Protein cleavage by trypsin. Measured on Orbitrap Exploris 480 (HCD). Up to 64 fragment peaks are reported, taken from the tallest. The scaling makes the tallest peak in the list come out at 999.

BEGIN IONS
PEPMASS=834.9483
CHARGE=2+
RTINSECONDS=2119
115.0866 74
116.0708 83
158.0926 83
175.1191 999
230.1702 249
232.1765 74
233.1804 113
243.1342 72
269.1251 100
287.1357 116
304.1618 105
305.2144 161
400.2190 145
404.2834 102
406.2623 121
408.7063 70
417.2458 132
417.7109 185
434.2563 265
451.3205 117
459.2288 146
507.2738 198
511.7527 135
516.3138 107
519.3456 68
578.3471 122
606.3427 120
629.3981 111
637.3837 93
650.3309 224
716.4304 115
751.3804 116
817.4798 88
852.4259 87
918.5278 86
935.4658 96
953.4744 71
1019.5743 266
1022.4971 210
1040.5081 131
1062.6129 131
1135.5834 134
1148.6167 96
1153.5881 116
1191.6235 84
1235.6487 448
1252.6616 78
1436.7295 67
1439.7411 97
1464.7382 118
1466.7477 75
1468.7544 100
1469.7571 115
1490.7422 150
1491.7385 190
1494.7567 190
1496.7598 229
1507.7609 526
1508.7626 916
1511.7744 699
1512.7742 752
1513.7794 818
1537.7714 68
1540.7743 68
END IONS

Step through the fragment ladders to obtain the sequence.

The neutral mass is 1667.882 Da for the 2+ precursor at m/z 834.9483.

y ions in order from the C-terminus, measured from water plus a proton (19.018):
y1 175.1191: +156.1013 = R
y2 304.1618: +129.0427 = E
y3 417.2458: +113.0840 = L/I
y4 516.3138: +99.0680 = V
y5 629.3981: +113.0843 = L/I
y6 716.4304: +87.0323 = S
y7 817.4798: +101.0494 = T
y8 918.5278: +101.0480 = T
y9 1019.5743: +101.0465 = T
y10 1148.6167: +129.0424 = E
y11 1235.6487: +87.0320 = S
Subtracting the last y ion from MH+: 433.24 = E with the terminal +304.21

Here is the b series, read from the N-terminus and starting from a proton (1.007):
b1 434.2563: +433.2490 = E with the terminal +304.21
b3 650.3309: +216.0746 = maybe D + T, or E + S; order not shown
b4 751.3804: +101.0495 = T
b5 852.4259: +101.0455 = T
b6 953.4744: +101.0485 = T
b7 1040.5081: +87.0337 = S
b8 1153.5881: +113.0800 = L/I
b9 1252.6616: +99.0735 = V
MH+ minus water minus the last b ion: 398.22 = residues left unassigned

The match is the peptide (+304.21)-ESETTTSLVLER. Its calculated mass is 1667.890 Da. These steps cannot tell L from I.

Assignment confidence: very strong, 99%
Marked peaks:
158.09 y1-NH3
175.12 y1
287.14 y2-NH3
304.16 y2
305.21 whole tag
400.22 y3-NH3
406.26 a1
417.25 y3
434.26 b1
516.31 y4
629.40 y5
650.33 b3
716.43 y6
751.38 b4
817.48 y7
852.43 b5
918.53 y8
935.47 b6-H2O
953.47 b6
1019.57 y9
1022.50 b7-H2O
1040.51 b7
1135.58 b8-H2O
1148.62 y10
1153.59 b8
1235.65 y11
1252.66 b9